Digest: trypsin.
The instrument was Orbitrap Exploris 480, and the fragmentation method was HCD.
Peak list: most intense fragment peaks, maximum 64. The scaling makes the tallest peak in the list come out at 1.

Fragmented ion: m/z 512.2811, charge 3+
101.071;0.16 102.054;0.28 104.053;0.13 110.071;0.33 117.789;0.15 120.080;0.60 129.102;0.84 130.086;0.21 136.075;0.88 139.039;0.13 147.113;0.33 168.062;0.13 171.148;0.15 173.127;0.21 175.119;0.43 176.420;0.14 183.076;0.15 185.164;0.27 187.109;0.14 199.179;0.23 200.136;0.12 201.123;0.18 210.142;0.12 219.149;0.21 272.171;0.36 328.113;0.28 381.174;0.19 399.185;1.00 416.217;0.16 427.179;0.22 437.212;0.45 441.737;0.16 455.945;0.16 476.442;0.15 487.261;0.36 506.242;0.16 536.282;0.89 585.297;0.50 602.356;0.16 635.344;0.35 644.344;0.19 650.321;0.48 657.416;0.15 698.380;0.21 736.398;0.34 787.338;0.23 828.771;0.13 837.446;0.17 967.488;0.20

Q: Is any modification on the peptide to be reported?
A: Negative.

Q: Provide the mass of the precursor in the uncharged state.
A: Using (m/z − 1.00728) × 3, the mass is 1533.821 Da.

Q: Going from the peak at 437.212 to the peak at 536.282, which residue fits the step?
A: Difference 99.070, in line with valine (V) (residue mass 99.068).

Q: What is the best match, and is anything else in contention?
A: KAQEAGITTVVFDR
ID confidence: high

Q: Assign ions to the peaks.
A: 175.119 is y1, 437.212 is y3, 536.282 is y4, 635.344 is y5, 736.398 is y6, 837.446 is y7, 200.136 is b2, 585.297 is b6, 698.380 is b7, 441.737 is b9-H2O²⁺, 101.071 is immonium Q, 102.054 is immonium E, 120.080 is immonium F

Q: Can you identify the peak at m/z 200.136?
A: Ion b2 is the peak at m/z 200.136: the first 2 residues (KA), charge 1+.

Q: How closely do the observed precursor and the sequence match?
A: The calculated m/z comes out at 512.2790, for an error of +4.1 ppm.

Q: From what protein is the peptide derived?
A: Large ribosomal subunit protein uL18 (rplR, Q8A492, Bacteroides thetaiotaomicron), residues 78 to 91; it is shared, with other genes numbering 2.

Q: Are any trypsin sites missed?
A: Number missed: 1, directly after K1.